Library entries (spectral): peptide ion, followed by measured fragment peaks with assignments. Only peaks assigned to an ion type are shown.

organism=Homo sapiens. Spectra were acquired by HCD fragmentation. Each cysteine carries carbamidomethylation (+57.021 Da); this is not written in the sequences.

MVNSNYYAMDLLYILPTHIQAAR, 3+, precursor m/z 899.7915
202.082 95 int NS
203.121 350 a2
231.116 134 b2
277.153 45 int LY
318.111 48 int AMD
345.158 80 b3
360.159 41 int MDL
445.250 74 y4
447.250 105 y8++
479.185 59 int NSNY
503.795 57 y9++
558.336 50 y5
641.865 47 y11++
709.290 55 b6
893.493 999 y8
913.508 55 y16++
995.041 51 y17++
995.534 110 y17++ isotope
1006.578 494 y9
1119.663 279 y10
1189.464 46 b10
1282.726 412 y11
1395.808 151 y12
1623.913 42 y14
Match confidence: near certain, 99%

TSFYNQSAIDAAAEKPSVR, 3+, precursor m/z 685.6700
120.081 999 F immonium
136.076 542 Y immonium
161.093 154 a2
175.119 136 y1
189.087 157 b2
243.110 125 int NQ
318.146 574 b3-H2O
336.155 174 b3
458.272 494 y4
522.277 159 y10++
578.819 168 y11++
586.366 350 y5
614.330 390 y12++
657.854 588 y13++
715.408 141 y6
721.883 285 y14++
778.904 815 y15++
786.450 344 y7
857.488 127 y8
860.440 471 y16++
928.524 128 y9
1043.550 622 y10
1156.646 135 y11
Match confidence: very likely, 90%

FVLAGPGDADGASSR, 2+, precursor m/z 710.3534
120.082 242 F immonium
175.121 97 y1
185.130 58 int LA
219.151 484 a2
247.146 656 b2
341.148 103 int PGDA
360.232 308 b3
466.711 375 y10++
477.246 314 y5
495.222 347 y11++
530.740 77 y12++
587.282 160 y13++
592.275 82 y6
663.311 235 y7
778.338 66 y8
835.362 144 y9
932.415 669 y10
989.438 999 y11
1173.562 330 y13
Match confidence: near certain, 99%